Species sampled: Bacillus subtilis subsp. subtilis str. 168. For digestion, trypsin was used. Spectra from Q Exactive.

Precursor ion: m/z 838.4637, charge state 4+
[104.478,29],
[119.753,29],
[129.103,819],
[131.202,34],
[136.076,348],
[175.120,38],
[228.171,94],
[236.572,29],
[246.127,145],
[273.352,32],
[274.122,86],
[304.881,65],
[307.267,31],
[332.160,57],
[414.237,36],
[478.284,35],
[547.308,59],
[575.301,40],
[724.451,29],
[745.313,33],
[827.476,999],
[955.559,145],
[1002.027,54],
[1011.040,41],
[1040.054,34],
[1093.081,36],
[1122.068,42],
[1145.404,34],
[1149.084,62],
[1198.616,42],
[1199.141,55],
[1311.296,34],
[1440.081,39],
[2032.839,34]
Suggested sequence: (-17.03)-QLVNHGHILVDGSRVDIPSYLVKPGQTIGVR [60%]
Fragment assignments:
[104.478,29] <none>,
[119.753,29] <none>,
[129.103,819] <none>,
[131.202,34] <none>,
[136.076,348] <immonium Y>,
[175.120,38] <y1>,
[228.171,94] <VK internal>,
[236.572,29] <none>,
[246.127,145] <none>,
[273.352,32] <none>,
[274.122,86] <none>,
[304.881,65] <none>,
[307.267,31] <none>,
[332.160,57] <none>,
[414.237,36] <y8^2>,
[478.284,35] <y9^2>,
[547.308,59] <none>,
[575.301,40] <b5>,
[724.451,29] <none>,
[745.313,33] <none>,
[827.476,999] <y8>,
[955.559,145] <y9>,
[1002.027,54] <b19-H2O^2>,
[1011.040,41] <b19^2>,
[1040.054,34] <none>,
[1093.081,36] <none>,
[1122.068,42] <none>,
[1145.404,34] <none>,
[1149.084,62] <b21^2>,
[1198.616,42] <b22^2>,
[1199.141,55] <none>,
[1311.296,34] <none>,
[1440.081,39] <none>,
[2032.839,34] <none>